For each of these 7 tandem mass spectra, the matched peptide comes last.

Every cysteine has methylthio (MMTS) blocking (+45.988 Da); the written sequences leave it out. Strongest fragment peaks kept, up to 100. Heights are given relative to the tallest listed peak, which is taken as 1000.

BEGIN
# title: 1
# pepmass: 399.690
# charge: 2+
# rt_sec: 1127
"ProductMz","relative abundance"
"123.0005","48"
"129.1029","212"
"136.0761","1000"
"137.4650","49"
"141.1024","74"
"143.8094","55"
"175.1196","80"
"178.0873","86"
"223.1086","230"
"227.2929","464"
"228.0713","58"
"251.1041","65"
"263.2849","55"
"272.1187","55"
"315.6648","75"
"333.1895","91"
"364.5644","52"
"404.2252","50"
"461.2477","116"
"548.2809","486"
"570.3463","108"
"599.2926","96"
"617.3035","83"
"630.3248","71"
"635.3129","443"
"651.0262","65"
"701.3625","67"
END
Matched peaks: 136.0761 imm. Y; 175.1196 y1; 223.1086 a2; 251.1041 b2; 333.1895 y3; 404.2252 y4; 461.2477 y5; 548.2809 y6; 617.3035 y7-H2O; 635.3129 y7
First choice: YSSGAASR
Reliability: 99%
PTMs: none
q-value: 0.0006

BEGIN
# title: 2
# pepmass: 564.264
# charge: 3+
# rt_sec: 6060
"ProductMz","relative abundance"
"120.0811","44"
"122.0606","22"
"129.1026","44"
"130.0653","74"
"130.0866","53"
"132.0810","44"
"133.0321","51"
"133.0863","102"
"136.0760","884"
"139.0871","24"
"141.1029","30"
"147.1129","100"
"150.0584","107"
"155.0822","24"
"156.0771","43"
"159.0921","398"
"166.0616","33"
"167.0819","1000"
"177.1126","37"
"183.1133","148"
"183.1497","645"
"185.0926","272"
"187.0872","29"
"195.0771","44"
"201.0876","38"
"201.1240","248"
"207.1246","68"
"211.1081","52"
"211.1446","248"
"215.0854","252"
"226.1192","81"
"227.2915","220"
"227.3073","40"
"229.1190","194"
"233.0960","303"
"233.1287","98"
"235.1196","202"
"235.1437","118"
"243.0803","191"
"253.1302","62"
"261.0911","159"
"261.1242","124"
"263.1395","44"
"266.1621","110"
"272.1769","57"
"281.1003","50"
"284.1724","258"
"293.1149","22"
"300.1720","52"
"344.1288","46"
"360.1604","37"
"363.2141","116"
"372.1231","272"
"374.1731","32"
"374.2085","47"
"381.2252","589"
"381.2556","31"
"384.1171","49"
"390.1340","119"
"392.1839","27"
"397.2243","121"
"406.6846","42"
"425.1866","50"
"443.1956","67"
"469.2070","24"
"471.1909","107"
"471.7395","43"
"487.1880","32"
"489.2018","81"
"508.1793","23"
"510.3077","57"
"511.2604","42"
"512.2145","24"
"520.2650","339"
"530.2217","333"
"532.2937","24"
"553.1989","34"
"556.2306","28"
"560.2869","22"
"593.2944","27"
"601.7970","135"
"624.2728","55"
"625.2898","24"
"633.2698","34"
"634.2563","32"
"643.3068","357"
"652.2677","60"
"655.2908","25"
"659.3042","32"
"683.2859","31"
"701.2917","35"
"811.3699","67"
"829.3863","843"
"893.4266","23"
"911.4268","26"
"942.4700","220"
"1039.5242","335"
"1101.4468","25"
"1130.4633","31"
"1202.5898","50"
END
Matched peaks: 129.1026 y1-H2O; 130.0866 y1-NH3; 136.0760 imm. Y; 147.1129 y1; 159.0921 imm. W; 183.1497 int(PI-CO); 201.1240 int(EV-CO); 207.1246 int(PH-CO); 211.1081 int(EV-H2O); 211.1446 int(PI); 229.1190 int(EV); 233.0960 a2; 233.1287 int(YP-CO); 235.1196 int(PH); 235.1437 int(VY-CO); 243.0803 b2-H2O; 261.0911 b2; 261.1242 int(YP); 263.1395 int(VY); 266.1621 y2-H2O; 272.1769 int(IW-CO); 284.1724 y2; 300.1720 int(IW); 360.1604 int(MEV); 363.2141 y3-H2O; 372.1231 b3-H2O; 374.1731 int(EVY-H2O); 374.2085 int(YPI); 381.2252 y3; 384.1171 int(CPH); 390.1340 b3; 392.1839 int(EVY); 397.2243 int(PIW); 406.6846 y6-NH3(2+); 471.1909 b4-H2O; 471.7395 y7(2+); 489.2018 b4; 510.3077 int(PIWL); 512.2145 y4-H2O; 520.2650 y8(2+); 530.2217 y4; 560.2869 int(YPIW); 601.7970 y9(2+); 624.2728 a5; 634.2563 b5-H2O; 643.3068 y5; 652.2677 b5; 659.3042 int(PIWLC); 829.3863 y6; 942.4700 y7; 1039.5242 y8; 1202.5898 y9
First choice: EMEVYPIWLCPHK
Reliability: 99%
PTMs: only the fixed ones
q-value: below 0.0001
Protein's organism: Arabidopsis thaliana

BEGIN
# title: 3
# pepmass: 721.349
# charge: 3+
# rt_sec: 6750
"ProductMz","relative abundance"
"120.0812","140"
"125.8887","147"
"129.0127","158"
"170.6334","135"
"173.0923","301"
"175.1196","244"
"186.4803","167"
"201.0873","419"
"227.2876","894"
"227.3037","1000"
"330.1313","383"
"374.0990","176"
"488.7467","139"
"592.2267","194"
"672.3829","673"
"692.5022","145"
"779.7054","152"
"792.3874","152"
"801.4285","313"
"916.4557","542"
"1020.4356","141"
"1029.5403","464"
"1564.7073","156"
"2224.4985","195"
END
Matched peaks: 173.0923 a2; 175.1196 y1; 201.0873 b2; 330.1313 b3; 672.3829 y5; 801.4285 y6; 916.4557 y7; 1029.5403 y8
First choice: AEEVSIEM[+15.9949]DILDEPTLWR
Reliability: 90%
PTMs: oxidation on M8
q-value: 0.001

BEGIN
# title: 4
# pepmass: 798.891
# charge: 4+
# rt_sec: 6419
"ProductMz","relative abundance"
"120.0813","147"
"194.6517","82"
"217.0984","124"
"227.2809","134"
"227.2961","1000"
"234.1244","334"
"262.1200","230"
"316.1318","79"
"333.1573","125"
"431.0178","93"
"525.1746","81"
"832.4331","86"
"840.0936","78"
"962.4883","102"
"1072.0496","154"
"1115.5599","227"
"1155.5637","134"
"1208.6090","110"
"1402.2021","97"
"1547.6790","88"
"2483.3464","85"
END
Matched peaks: 120.0813 imm. F; 234.1244 a2; 262.1200 b2; 316.1318 b3-NH3; 333.1573 b3; 832.4331 y7; 1072.0496 y18(2+); 1115.5599 y19(2+); 1155.5637 y10; 1208.6090 y21(2+)
First choice: NFAVDETSVSGYIYHQLLGHEVEAQMVR
Reliability: 90%
PTMs: none
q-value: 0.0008
Protein's organism: Arabidopsis thaliana

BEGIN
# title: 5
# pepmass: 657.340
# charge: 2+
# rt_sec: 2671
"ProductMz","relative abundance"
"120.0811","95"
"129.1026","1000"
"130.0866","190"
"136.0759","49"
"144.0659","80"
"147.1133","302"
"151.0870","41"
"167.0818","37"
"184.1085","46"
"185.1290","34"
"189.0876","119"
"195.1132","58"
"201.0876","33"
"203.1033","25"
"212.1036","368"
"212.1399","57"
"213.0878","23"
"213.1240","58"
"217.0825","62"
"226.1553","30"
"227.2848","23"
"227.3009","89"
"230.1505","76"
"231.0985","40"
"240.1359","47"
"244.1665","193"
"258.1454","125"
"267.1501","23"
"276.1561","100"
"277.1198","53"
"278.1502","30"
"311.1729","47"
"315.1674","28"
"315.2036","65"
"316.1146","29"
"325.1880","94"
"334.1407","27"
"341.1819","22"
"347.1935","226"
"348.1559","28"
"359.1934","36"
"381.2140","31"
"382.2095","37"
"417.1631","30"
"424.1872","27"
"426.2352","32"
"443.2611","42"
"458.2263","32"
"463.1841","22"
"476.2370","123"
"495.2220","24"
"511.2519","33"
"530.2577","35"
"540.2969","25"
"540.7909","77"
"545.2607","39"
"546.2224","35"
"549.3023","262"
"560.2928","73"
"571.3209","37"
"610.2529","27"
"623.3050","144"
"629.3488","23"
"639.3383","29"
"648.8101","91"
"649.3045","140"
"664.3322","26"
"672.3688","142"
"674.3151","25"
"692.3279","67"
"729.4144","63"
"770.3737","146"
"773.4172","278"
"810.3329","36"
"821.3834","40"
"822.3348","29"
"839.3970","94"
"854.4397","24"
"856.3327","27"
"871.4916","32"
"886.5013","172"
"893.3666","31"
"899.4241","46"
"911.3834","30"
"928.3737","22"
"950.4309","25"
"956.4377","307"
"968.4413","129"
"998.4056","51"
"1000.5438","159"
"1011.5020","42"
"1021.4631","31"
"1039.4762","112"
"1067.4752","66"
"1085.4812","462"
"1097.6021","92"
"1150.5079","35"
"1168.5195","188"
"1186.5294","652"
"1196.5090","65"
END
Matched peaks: 129.1026 y1-H2O; 130.0866 y1-NH3; 147.1133 y1; 189.0876 a2; 217.0825 b2; 226.1553 y2-H2O; 244.1665 y2; 315.2036 y3; 325.1880 int(PNL); 426.2352 y4-NH3; 443.2611 y4; 540.2969 y10-H2O(2+); 540.7909 y10-NH3(2+); 549.3023 y10(2+); 571.3209 y5; 672.3688 y6; 773.4172 y7; 886.5013 y8; 1000.5438 y9; 1097.6021 y10
First choice: DTPNLTTQQAPK
Reliability: 99%
PTMs: none
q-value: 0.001

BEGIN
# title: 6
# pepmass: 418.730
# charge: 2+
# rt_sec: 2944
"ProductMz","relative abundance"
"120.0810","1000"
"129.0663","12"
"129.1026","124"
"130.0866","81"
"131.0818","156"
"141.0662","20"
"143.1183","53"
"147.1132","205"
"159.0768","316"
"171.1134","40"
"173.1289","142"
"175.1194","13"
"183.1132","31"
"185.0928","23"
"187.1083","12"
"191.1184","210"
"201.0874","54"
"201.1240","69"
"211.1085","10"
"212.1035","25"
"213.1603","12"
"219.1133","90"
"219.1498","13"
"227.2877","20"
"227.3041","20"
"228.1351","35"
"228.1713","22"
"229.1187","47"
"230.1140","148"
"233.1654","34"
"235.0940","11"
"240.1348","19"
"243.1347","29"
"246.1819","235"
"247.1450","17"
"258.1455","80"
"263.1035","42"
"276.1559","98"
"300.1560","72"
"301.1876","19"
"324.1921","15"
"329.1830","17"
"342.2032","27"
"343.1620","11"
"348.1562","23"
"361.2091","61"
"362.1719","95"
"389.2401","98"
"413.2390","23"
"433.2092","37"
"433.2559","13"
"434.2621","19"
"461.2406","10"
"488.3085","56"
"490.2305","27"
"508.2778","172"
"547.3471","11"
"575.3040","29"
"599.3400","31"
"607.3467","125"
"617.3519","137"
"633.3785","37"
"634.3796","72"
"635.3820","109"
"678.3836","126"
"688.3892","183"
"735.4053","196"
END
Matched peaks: 120.0810 imm. F; 129.0663 int(GA); 129.1026 y1-H2O; 130.0866 y1-NH3; 131.0818 a2; 141.0662 b2-H2O; 143.1183 int(AV-CO); 147.1132 y1; 159.0768 b2; 171.1134 int(AV); 212.1035 b3-H2O; 219.1498 int(VF-CO); 228.1351 int(GAV); 228.1713 y2-H2O; 230.1140 b3; 246.1819 y2; 247.1450 int(VF); 263.1035 int(FD); 301.1876 a4; 329.1830 b4; 361.2091 y3; 362.1719 int(VFD); 433.2092 int(AVFD); 461.2406 int(VFDV); 508.2778 y4; 607.3467 y5; 678.3836 y6; 735.4053 y7
First choice: TGAVFDVK
Reliability: 99%
PTMs: none
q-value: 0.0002

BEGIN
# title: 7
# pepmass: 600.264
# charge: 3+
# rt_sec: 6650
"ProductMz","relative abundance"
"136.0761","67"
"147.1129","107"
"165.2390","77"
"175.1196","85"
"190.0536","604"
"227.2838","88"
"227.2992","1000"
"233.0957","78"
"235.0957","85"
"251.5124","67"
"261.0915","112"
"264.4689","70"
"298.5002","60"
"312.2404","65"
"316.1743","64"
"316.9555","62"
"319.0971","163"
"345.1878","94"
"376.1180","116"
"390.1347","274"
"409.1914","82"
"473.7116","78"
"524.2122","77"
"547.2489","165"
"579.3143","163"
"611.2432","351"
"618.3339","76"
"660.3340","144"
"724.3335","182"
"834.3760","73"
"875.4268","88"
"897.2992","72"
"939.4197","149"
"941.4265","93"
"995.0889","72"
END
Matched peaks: 175.1196 y1; 190.0536 b1; 319.0971 b2; 345.1878 y3-CH4SO; 390.1347 b3; 409.1914 y3; 524.2122 y4; 547.2489 y5-CH4SO; 611.2432 y5; 660.3340 y6-CH4SO; 724.3335 y6; 834.3760 y7-H2O; 875.4268 y8-CH4SO; 939.4197 y8
First choice: [+42.0106]-M[+15.9949]EAIDELSQLSDSM[+15.9949]R
Reliability: 99%
PTMs: acetylation on the N-terminus, oxidation on M1 and oxidation on M14
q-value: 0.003

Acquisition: Taxonomy: Arabidopsis thaliana. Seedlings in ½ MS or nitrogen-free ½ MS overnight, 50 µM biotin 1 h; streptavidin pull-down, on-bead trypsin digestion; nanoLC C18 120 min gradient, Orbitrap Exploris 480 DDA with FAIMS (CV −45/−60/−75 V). Cleavage enzyme: trypsin. Fragmentation by HCD; spectra measured on Orbitrap Exploris 480.